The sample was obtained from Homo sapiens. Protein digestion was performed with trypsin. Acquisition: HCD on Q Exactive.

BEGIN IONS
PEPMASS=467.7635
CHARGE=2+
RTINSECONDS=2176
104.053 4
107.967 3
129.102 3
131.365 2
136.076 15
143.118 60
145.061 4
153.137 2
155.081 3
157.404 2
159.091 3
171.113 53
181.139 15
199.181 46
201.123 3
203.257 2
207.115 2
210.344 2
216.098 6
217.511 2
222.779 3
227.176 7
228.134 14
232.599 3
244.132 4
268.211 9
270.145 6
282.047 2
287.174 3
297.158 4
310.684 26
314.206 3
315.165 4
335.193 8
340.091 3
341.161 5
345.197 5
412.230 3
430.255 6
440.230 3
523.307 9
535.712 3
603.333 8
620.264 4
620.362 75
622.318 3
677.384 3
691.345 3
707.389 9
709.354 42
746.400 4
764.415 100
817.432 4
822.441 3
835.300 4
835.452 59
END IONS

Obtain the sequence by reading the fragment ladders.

For the precursor at m/z 467.7635 in charge state 2+, the neutral mass is 933.512 Da.

y ions in order from the C-terminus, measured from water plus a proton (19.018):
y1 181.139: +162.121 = R(+6.02)
y ion 523.307: +342.168 = a gap that fits R + W (order open)
y ion 620.362: +97.055 = P
y ion 707.389: +87.027 = S
y ion 764.415: +57.026 = G
y ion 835.452: +71.037 = A
What is left from the last y ion to MH+: 99.07 = V

b series, N-terminal residue first, counted from a proton (1.007):
b2 171.113: +170.106 = a gap that fits A + V, or G + L/I (order open)
b3 228.134: +57.021 = G
b4 315.165: +87.031 = S

From these steps alone: VAGSP<gap 342.168>R(+6.02).

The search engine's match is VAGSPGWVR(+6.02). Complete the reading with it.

The gap of 342.168 is GWV, calculated 342.169.
Peptide mass: 933.513 Da (calculated).

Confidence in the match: almost certain
Peak annotations:
* 143.12 = a(2)
* 145.06 = internal GS
* 155.08 = internal PG
* 159.09 = imm. W
* 171.11 = b(2)
* 181.14 = y(1)
* 216.10 = internal AGS
* 228.13 = b(3)
* 287.17 = a(4)
* 297.16 = b(4)-18
* 310.68 = y(5)^2
* 315.17 = b(4)
* 341.16 = internal PGW
* 345.20 = y(6)-18^2
* 440.23 = internal PGWV
* 523.31 = y(4)
* 603.33 = y(5)-17
* 620.36 = y(5)
* 707.39 = y(6)
* 746.40 = y(7)-18
* 764.42 = y(7)
* 835.45 = y(8)